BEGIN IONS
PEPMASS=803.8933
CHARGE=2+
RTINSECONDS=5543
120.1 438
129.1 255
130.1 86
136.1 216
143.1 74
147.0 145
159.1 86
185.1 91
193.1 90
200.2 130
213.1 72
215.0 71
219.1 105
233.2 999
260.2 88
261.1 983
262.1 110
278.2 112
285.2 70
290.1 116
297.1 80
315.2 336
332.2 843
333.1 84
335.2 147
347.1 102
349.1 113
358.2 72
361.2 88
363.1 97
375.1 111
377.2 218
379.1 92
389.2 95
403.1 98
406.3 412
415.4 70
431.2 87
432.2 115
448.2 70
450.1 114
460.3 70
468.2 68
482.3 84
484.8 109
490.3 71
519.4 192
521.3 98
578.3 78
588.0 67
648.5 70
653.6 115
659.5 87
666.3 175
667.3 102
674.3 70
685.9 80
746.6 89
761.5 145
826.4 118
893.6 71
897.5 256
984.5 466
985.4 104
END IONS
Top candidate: LFAAGYSAC(cam)FLGAMK
Chance of being right: 0.99
Theoretical neutral mass: 1605.7684 Da; Mass error: +2.3 ppm; Intensity explained: 61%; Bonds covered: 13 of 14; Neutral mass: 1605.772 Da; Residues whose order the peaks leave open: L1-F2
Identified fragments:
* 120.1 = Imm-F
* 129.1 = y_1-H2O
* 136.1 = Imm-Y
* 147.0 = y_1
* 233.2 = a_2
* 260.2 = y_2-H2O
* 261.1 = b_2
* 278.2 = y_2
* 332.2 = b_3
* 349.1 = y_3
* 375.1 = a_4
* 389.2 = y_4-NH3
* 403.1 = b_4
* 406.3 = y_4
* 432.2 = a_5
* 460.3 = b_5
* 519.4 = y_5
* 648.5 = y_6-H2O
* 666.3 = y_6
* 826.4 = y_7
* 897.5 = y_8
* 984.5 = y_9
* 985.4 = y_9 iso1

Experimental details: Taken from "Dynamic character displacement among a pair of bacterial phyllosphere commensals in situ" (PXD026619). Species in the dataset: Rhizobium sp. Leaf68 and Sphingomonas sp. Leaf257. The peptides come from proteins digested with trypsin. Note that the data were acquired on Orbitrap Fusion with HCD fragmentation. Fragment masses are of low resolution, good to about 0.5 m/z.